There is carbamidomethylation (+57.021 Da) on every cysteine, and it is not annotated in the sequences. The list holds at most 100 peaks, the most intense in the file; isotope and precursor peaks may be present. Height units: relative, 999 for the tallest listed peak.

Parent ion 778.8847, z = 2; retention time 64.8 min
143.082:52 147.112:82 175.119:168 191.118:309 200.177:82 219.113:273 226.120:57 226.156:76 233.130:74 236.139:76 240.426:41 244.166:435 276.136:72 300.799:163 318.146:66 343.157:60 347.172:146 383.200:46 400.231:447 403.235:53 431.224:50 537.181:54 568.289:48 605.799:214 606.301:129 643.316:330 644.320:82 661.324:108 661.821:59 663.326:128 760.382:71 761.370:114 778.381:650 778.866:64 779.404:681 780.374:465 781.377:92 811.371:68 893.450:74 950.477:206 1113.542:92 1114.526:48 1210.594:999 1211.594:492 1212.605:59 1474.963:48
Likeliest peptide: AFQPYGLHGGEPGAR (99%)
Modified residues: none | Formula: C70H101N21O20 | Theoretical neutral mass: 1555.7532 Da | Precursor mass error: +1.1 ppm | Intensity explained: 55% | Protein: 5-oxoprolinase (Oplah, P97608) | Protein's organism: Rattus norvegicus | Observed mass: 1555.755 Da
Matched peaks: y1 (175.119) | a2 (191.118) | b2 (219.113) | int. QP (226.120) | int. FQ (276.136) | int. PYG (318.146) | b3 (347.172) | y4-NH3 (383.200) | y4 (400.231) | y6-H2O (568.289) | y12++ (605.799) | y12++ isotope (606.301) | y7 (643.316) | y7 isotope (644.320) | y13-NH3++ (661.324) | y13-NH3++ isotope (661.821) | y9 (893.450) | y10 (950.477) | y11 (1113.542) | y12 (1210.594) | y12 isotope (1211.594) | y12 2nd isotope (1212.605)

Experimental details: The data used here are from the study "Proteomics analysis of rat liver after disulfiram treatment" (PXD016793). Derived from Rattus norvegicus. Experimental condition: strain: Sprague-Dawley; material: liver; treatment: none (standard diet alone); dose: 0 mg/kg body weight; medium: standard diet; time: 12 weeks. The protease here was trypsin. The measurements used Q Exactive as the mass spectrometer and HCD for fragmentation.